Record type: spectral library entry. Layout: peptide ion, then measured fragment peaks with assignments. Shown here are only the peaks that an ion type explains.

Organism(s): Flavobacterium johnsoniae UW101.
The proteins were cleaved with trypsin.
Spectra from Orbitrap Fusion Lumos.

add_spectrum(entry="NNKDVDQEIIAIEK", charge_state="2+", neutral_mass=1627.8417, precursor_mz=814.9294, mz=np.array([147.113,212.067,229.093,258.145,276.156,340.161,389.239,455.188,460.277,472.216,573.363,700.883,943.548,1039.476,1056.492,1058.578,1157.641,1240.631,1272.668]), intensity=np.array([0.296,0.213,0.258,0.431,0.814,0.293,0.269,0.332,0.890,0.487,0.377,0.302,0.381,0.255,0.260,0.460,0.534,0.309,1.000]), ann=["y1","b2-NH3","b2","y2-H2O","y2","b3-NH3","y3","b4-NH3","y4","b4","y5","y12++","y8","b9-NH3","b9","y9","y10","b11","y11"])
P(correct): 0.99

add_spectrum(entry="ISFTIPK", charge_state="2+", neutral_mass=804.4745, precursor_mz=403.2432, mz=np.array([101.106,120.080,129.102,147.112,173.128,201.123,207.112,226.154,235.107,244.165,318.144,336.155,357.248,431.228,605.365,692.396]), intensity=np.array([0.029,0.108,0.106,0.105,0.201,0.067,0.075,0.158,0.082,1.000,0.250,0.234,0.102,0.055,0.052,0.175]), ann=["imm(K)","imm(F)","y1-H2O","y1","a2","b2","internal SF-CO","y2-H2O","internal SF","y2","internal SFT-H2O","internal SFT","y3","b4-H2O","y5","y6"])
P(correct): 0.99

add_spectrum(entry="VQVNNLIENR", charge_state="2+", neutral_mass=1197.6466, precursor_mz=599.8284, mz=np.array([175.118,200.139,211.107,228.134,289.161,327.200,418.203,531.288,541.292,644.368,758.414,855.429,872.457,954.496,971.524,1082.557]), intensity=np.array([0.089,0.080,0.159,0.658,0.123,0.062,0.169,0.229,0.065,0.107,0.163,0.075,0.498,0.079,1.000,0.096]), ann=["y1","a2","b2-NH3","b2","y2","b3","y3","y4","y9-H2O++","y5","y6","y7-NH3","y7","y8-NH3","y8","y9-NH3"])
P(correct): 0.99

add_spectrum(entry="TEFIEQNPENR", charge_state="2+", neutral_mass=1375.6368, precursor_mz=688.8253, mz=np.array([120.080,175.119,203.102,231.097,233.165,243.133,261.160,289.162,378.166,515.258,629.300,740.335,757.359,868.391,886.401,999.485,1146.554]), intensity=np.array([0.167,0.077,0.329,0.862,0.249,0.052,0.082,0.154,0.423,0.411,0.320,0.102,0.453,0.095,1.000,0.478,0.408]), ann=["imm(F)","y1","a2","b2","internal FI-CO","internal IE","internal FI","y2","b3","y4","y5","y6-NH3","y6","y7-H2O","y7","y8","y9"])
P(correct): 0.99

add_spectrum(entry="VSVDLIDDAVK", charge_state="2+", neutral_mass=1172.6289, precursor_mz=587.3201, mz=np.array([129.102,147.112,159.112,187.107,547.275,660.358,773.437,888.466,987.532,1074.565]), intensity=np.array([0.323,0.329,0.621,0.431,0.225,0.357,0.242,1.000,0.409,0.316]), ann=["y1-H2O","y1","a2","b2","y5","y6","y7","y8","y9","y10"])
P(correct): 0.99

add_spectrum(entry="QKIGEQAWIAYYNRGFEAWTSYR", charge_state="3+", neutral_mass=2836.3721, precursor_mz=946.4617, mz=np.array([159.091,175.118,239.150,240.134,257.160,258.123,315.129,321.155,352.233,353.217,370.244,371.207,386.166,408.187,410.238,425.213,509.235,526.261,538.297,712.339,775.360,783.376,856.892,892.411,912.420,940.458,948.953,1041.991,1042.493,1059.488,1077.510,1116.507,1133.028,1141.538,1197.553,1206.059,1206.560,1225.565,1226.062,1234.570,1255.582,1282.606,1291.112,1369.623,1532.686,1695.749,1766.785,1879.864]), intensity=np.array([0.092,0.209,0.685,0.499,0.069,0.074,0.091,0.072,0.074,0.139,0.211,0.037,0.063,0.048,0.036,0.044,0.035,0.052,0.040,0.044,0.067,0.207,0.089,0.233,0.056,0.185,0.231,0.306,0.461,0.034,0.371,0.210,0.147,0.361,0.044,0.131,0.234,0.063,0.136,1.000,0.041,0.097,0.795,0.080,0.109,0.103,0.163,0.068]), ann=["imm(W)","y1","b2-H2O","b2-NH3","b2","internal AW","internal GEQ","y2-NH3","b3-H2O","b3-NH3","b3","internal AWI","internal GEQA","y3-NH3","b4-NH3","y3","y4-NH3","y4","b5-H2O","y5","y12++","y6","y13++","y14++","y7","parent-H2O+++","y15++","y16++","y16++ M+1","y8","y17++","y9","y18-NH3++","y18++","y19-NH3++","y19++","y19++ M+1","y20-H2O++","y20-NH3++","y20++","y10-NH3","y21-NH3++","y21++","y11-NH3","y12-NH3","y13-NH3","y14-NH3","y15-NH3"])
P(correct): 0.99